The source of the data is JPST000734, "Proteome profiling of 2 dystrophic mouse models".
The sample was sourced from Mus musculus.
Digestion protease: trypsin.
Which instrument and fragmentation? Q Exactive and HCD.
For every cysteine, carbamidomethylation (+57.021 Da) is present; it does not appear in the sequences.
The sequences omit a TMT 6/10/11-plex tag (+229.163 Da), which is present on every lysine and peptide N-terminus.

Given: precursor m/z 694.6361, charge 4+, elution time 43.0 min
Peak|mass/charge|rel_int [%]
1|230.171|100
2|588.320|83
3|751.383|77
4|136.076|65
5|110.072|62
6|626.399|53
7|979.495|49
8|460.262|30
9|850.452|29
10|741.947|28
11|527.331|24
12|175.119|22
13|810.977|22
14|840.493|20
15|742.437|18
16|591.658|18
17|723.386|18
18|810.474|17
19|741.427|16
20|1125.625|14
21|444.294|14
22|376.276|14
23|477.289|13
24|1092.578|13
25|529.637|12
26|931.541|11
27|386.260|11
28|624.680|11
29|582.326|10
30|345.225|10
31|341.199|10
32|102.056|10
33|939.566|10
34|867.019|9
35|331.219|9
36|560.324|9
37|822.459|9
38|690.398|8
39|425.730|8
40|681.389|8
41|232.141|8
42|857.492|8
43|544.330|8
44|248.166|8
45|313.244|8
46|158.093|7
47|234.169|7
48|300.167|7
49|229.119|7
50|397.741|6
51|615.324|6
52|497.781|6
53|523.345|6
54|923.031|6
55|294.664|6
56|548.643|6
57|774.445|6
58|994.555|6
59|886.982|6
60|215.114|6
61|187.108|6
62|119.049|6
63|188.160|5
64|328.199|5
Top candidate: TEQYVELHKGEVVDVM[+15.9949]VIGR (confident, 99%)
Modifications: oxidation on M16; Error: +4.0 ppm; Matched intensity: 76%; Cleavages seen: 17 of 19; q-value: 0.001; Species: Mus musculus; Neutral mass: 2774.515 Da
Fragment assignments:
imm E: 102.056
imm H: 110.072
imm Y: 136.076
y1-NH3: 158.093
y1: 175.119
y2-NH3: 215.114
int VE: 229.119
intact tag: 230.171
y2: 232.141
y3-NH3: 328.199
b1: 331.219
y3: 345.225
y4: 444.294
b2: 460.262
y5-CH4SO: 527.331
b9 3+: 529.637
int KGE: 544.330
b10 3+: 548.643
a3: 560.324
b3: 588.320
b11 3+: 591.658
b8 2+: 615.324
b12 3+: 624.680
y6-CH4SO: 626.399
int HKGE: 681.389
y6: 690.398
a4: 723.386
y7-CH4SO: 741.427
b4: 751.383
b10 2+: 822.459
y8-CH4SO: 840.493
b5: 850.452
b11 2+: 886.982
y9-CH4SO: 939.566
b6: 979.495
b7: 1092.578
y11-CH4SO: 1125.625